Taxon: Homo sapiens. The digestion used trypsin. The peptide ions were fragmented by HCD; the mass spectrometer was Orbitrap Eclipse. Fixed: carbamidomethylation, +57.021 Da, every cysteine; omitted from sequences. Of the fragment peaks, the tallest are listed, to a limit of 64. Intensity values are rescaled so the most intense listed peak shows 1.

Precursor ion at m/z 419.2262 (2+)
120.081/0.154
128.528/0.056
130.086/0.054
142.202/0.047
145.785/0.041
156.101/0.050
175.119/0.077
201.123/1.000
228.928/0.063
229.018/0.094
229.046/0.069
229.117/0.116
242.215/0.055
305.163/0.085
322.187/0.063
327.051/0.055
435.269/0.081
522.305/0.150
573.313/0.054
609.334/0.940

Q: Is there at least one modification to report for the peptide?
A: No, there is none to report.

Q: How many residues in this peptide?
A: Length: 7 residues.

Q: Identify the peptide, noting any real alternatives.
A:
#1 DLSSIFR: 99%

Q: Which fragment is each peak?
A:
* 120.081 = Imm-F
* 175.119 = y1
* 201.123 = a2
* 229.117 = b2
* 305.163 = y2-17
* 322.187 = y2
* 435.269 = y3
* 522.305 = y4
* 609.334 = y5

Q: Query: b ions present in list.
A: b2.